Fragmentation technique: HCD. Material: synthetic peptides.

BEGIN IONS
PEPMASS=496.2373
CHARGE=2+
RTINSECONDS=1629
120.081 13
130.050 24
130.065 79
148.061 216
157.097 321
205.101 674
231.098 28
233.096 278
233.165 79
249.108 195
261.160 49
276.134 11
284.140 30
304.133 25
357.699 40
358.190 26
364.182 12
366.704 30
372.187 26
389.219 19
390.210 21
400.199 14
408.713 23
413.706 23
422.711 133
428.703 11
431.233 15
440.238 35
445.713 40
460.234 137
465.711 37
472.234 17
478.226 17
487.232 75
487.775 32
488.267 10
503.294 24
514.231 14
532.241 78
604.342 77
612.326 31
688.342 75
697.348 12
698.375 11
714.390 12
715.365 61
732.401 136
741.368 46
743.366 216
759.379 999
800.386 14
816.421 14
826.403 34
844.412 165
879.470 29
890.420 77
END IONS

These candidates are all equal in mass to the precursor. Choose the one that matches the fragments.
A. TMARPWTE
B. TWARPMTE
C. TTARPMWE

TMARPWTE, labeled A. Matched ions (b and y): 14 for A, 9 for B and 5 for C.

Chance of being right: 0.99
Ions assigned:
m/z 759.379: y6
m/z 205.101: a2
m/z 233.096: b2
m/z 743.366: b6
m/z 148.061: y1
m/z 249.108: y2
m/z 844.412: b7
m/z 460.234: b4
m/z 422.711: b7^2
m/z 532.241: y4
m/z 890.420: y7
m/z 487.232: precursor-H2O^2
m/z 688.342: y5
m/z 741.368: y6-H2O
m/z 445.713: y7^2
m/z 440.238: internal-RPW
m/z 826.403: b7-H2O
m/z 284.140: internal-PW
m/z 231.098: y2-H2O
m/z 372.187: b6^2
m/z 304.133: b3
m/z 130.050: y1-H2O
m/z 413.706: b7-H2O^2
m/z 514.231: y4-H2O
m/z 816.421: a7
m/z 276.134: a3